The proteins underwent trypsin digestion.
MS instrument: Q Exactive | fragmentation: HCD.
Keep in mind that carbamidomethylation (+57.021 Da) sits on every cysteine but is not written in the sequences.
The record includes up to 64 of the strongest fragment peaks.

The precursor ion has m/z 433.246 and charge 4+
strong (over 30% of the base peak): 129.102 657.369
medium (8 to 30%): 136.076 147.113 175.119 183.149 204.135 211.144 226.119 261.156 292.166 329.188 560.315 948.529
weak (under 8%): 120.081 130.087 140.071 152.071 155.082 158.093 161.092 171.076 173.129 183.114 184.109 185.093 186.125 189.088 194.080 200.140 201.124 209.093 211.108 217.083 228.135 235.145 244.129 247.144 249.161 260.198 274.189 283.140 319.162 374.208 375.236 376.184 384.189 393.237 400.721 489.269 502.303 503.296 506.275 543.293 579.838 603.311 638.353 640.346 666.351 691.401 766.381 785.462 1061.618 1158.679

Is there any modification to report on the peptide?
None to report.

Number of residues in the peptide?
Length: 15 residues.

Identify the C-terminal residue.
Arginine [R].

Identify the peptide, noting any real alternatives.
- VQTDKPIYKPGQTVR, probability 0.99

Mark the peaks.
136.076  Y immonium
155.082  int PG
158.093  y1-NH3
173.129  int TV-CO
175.119  y1
183.114  int TV-H2O
183.149  int PI-CO
189.088  int TD-CO
200.140  a2
201.124  int TV
211.108  b2-NH3
211.144  int PI
217.083  int TD
228.135  b2
244.129  int DK
274.189  y2
283.140  int PGQ
292.166  int YK
374.208  int PIY
375.236  y3
384.189  int PGQT
393.237  y7 2+
502.303  int KPIY
503.296  y4
543.293  y5-NH3
560.315  y5
579.838  y10 2+
640.346  y6-NH3
657.369  y6
785.462  y7
948.529  y8
1061.618  y9

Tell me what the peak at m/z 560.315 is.
You are looking at y5 at m/z 560.315, which corresponds to the last 5 residues (GQTVR), charge 1+.

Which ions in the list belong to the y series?
y1, y2, y3, y4, y5, y6, y7, y8, y9 and y10.

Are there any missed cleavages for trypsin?
The peptide contains none.

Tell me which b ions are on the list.
b2.